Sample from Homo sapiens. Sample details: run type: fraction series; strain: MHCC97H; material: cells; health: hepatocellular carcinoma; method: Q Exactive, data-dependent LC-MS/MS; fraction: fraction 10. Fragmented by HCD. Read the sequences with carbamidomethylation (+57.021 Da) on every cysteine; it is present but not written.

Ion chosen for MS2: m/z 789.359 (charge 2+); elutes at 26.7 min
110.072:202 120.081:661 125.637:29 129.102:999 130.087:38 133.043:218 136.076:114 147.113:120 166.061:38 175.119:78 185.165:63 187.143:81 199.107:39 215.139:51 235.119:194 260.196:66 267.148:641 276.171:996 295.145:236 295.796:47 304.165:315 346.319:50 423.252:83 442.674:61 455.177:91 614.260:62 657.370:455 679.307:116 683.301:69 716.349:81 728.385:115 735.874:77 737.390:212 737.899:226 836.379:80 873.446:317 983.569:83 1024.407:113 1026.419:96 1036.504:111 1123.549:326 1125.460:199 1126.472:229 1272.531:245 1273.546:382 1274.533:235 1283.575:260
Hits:
#1 FFCSYSEPHYIK: 0.99
Share of listed intensity explained: 51%
Precursor neutral mass: 1576.703 Da
Assigned peaks:
147.113,y1
260.196,y2
423.252,y3
657.370,y5
873.446,y7
1036.504,y8
1123.549,y9
1283.575,y10
295.145,b2
455.177,b3
129.102,y1-H2O
130.087,y1-NH3
267.148,a2
110.072,H immonium
120.081,F immonium
133.043,C(cam) immonium
136.076,Y immonium